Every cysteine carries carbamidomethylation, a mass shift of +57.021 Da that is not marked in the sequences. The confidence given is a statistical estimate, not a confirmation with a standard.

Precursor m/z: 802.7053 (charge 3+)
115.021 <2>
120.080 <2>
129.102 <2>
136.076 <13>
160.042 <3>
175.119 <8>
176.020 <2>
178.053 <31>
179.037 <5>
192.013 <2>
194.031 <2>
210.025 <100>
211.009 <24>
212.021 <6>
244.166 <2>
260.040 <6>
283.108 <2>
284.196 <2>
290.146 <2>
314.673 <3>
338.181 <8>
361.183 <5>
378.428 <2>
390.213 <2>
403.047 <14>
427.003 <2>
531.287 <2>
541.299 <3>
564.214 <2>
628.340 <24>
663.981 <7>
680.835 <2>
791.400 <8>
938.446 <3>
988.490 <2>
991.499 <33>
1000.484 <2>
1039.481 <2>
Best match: KDLYANNVM(+15.99)SGGTTM(+15.99)YPGIADR
Assignment confidence: good, 90%
Lower-ranked matches: n/a
Formula: C101H160N28O36S2
Share of listed intensity explained: 21%
Bonds covered: 8 of 21
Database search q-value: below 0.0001
Measured neutral mass: 2405.094 Da
Identified fragments:
175.119  y1
290.146  y2
361.183  y3
531.287  y5
628.340  y6
314.673  y6++
791.400  y7
938.446  y8
1039.481  y9
136.076  immonium Y

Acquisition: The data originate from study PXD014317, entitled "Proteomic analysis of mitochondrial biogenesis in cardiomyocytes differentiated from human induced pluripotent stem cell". Species listed for the study: Homo sapiens and Mus musculus. Cleaved with trypsin. Which instrument? Q Exactive.